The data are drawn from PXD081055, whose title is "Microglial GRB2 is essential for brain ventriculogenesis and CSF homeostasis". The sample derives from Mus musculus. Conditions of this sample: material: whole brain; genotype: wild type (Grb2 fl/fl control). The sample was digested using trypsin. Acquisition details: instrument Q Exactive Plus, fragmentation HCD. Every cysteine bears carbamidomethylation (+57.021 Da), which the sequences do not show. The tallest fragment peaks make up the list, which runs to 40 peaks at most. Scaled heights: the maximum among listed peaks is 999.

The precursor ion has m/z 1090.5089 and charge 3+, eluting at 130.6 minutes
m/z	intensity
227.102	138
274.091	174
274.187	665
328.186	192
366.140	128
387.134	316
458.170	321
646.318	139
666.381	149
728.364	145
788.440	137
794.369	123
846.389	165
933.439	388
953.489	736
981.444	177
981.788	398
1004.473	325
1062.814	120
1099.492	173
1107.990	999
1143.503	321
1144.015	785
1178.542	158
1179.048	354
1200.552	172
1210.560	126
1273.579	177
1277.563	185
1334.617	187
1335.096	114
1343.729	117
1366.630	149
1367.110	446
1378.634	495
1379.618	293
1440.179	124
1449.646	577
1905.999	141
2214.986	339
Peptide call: LVDPLGEM(ox)LAPSWEEHATCLASAEEQDVR (confidence 0.90)
Modified residues: oxidation on M8 | Calculated monoisotopic mass: 3268.5016 Da | Precursor mass error: +1.0 ppm | Explained intensity: 47% | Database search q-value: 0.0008 | Protein: Phosphoacetylglucosamine mutase (Pgm3, Q9CYR6) | Position in protein: 75-103 | Organism: Mus musculus | Observed mass: 3268.505 Da
Assignments:
  274.187 y2
  328.186 b3
  646.318 y5
  846.389 y7
  933.439 y8
  981.444 y26^3+
  1004.473 y9
  1099.492 y19-NH3^2+
  1107.990 y19^2+
  1143.503 y20^2+
  1273.579 y22^2+
  1277.563 y11
  1378.634 y12
  1449.646 y13
  2214.986 y19